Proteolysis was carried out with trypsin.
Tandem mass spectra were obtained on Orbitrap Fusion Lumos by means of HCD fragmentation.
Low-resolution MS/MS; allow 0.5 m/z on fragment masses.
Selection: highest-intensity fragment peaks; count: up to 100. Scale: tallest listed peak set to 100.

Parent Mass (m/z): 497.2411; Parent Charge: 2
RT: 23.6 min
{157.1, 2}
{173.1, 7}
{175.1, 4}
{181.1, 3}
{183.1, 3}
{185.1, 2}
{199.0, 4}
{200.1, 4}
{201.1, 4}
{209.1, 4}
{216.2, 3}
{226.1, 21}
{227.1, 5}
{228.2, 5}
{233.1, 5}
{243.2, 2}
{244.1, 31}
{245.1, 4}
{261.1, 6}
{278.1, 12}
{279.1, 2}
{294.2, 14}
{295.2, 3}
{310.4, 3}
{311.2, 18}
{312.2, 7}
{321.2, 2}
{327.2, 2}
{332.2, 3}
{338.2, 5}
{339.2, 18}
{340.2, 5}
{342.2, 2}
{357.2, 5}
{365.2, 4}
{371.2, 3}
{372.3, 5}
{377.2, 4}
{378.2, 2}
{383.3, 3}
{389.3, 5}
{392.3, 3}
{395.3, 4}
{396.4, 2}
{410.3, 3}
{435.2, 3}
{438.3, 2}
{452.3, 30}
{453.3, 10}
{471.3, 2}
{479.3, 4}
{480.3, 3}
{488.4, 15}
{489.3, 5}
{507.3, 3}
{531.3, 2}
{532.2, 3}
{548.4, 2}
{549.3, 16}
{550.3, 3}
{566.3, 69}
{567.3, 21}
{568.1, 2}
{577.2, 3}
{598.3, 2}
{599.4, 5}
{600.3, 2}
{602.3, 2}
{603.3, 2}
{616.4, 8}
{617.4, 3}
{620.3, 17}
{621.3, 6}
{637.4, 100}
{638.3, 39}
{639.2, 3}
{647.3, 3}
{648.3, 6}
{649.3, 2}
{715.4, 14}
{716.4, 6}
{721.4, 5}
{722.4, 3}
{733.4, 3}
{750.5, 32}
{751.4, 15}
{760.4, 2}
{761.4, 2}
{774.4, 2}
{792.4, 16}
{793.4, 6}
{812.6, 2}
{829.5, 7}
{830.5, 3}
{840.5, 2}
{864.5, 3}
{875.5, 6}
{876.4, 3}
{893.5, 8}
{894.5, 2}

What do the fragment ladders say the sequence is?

A neutral mass of 992.468 Da follows from the precursor at m/z 497.2411 with charge 2+.

For the y series, read from the C-terminus and start from water plus a proton (19.018):
y1 175.1: +156.1 = R
y2 338.2: +163.1 = Y
y3 395.3: +57.1 = G
y4 452.3: +57.0 = G
y5 566.3: +114.0 = N
y6 637.4: +71.1 = A
y7 750.5: +113.1 = L/I
y8 864.5: +114.0 = N
Gap between the last y ion and the whole peptide (MH+): 129.0 = E

b fragments, read from the N-terminus, starting with one proton (1.007):
b2 244.1: +243.1 = a gap that may be D + K/Q, or E + N, or G + W, or R + S (this step gives no order)
b3 357.2: +113.1 = L/I
b ion 599.4: +242.2 = a gap that may be E + L/I, or K/Q + N (this step gives no order)
From the final b ion to the whole peptide (MH+ minus water): 376.1 = a gap, not read here

It matches ENIANGGYR, which is 992.468 Da by calculation. The ladders do not distinguish L from I.

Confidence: 0.99
Fragment annotation: 637.4 is y6+, 566.3 is y5+, 638.3 is y6+ M+1, 750.5 is y7+, 244.1 is b2+, 452.3 is y4+, 226.1 is b2-H2O+, 567.3 is y5+ M+1, 339.2 is b3-H2O+, 620.3 is y6-NH3+, 549.3 is y5-NH3+, 488.4 is p-H2O++, 751.4 is y7+ M+1, 453.3 is y4+ M+1, 621.3 is y6-NH3+ M+1, 357.2 is b3+, 338.2 is y2+, 599.4 is b6+, 175.1 is y1+, 377.2 is y3-H2O+, 395.3 is y3+, 410.3 is b4-H2O+, 550.3 is y5-NH3+ M+1, 864.5 is y8+, 435.2 is y4-NH3+, 216.2 is a2+, 733.4 is y7-NH3+, 600.3 is b6+ M+1, 157.1 is y1-H2O+